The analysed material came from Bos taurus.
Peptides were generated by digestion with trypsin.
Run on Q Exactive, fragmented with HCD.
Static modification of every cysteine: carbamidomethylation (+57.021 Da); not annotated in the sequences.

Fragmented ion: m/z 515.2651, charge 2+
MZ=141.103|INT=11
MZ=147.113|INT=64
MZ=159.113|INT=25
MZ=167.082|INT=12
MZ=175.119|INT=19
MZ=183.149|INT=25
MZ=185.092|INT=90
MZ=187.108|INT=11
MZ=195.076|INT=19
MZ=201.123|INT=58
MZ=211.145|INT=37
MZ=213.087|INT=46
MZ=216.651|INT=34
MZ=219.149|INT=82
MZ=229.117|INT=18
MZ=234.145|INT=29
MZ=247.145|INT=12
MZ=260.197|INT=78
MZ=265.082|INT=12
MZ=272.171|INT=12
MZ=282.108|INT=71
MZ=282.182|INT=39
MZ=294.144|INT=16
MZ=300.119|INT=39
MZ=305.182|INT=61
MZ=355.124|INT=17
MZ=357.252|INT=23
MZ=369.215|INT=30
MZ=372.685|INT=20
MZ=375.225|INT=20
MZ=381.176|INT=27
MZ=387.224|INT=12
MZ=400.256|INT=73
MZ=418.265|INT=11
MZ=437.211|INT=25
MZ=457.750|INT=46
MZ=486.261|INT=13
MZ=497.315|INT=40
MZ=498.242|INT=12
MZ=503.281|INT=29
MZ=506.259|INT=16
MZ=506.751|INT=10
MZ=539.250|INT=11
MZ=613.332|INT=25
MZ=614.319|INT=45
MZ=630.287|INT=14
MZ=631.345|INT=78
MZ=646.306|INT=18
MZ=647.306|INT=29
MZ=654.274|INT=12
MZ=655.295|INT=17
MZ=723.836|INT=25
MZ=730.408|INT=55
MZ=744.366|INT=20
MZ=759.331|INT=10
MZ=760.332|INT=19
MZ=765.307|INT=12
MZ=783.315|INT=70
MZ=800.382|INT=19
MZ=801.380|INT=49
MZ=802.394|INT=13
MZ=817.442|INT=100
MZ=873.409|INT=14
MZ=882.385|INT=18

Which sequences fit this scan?
DPSVQQDIK
Conf.: 99%

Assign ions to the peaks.
y1 147.113
internal SV-CO 159.113
a2 185.092
internal SV 187.108
b2-H2O 195.076
internal DI-CO 201.123
b2 213.087
internal DI 229.117
y2 260.197
b3-H2O 282.108
b3 300.119
y3 375.225
b4-H2O 381.176
y8++ 457.750
y4-NH3 486.261
y4 503.281
parent-H2O++ 506.259
parent-NH3++ 506.751
y5-H2O 613.332
y5-NH3 614.319
y5 631.345
y6 730.408
y7 817.442

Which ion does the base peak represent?
m/z 817.442 is labelled y7, which refers to the last 7 residues (SVQQDIK), charge 1+.

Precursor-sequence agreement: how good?
We calculate m/z 515.2642, so the error is +1.8 ppm.

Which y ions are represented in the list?
y1, y2, y3, y4, y5, y6, y7 and y8.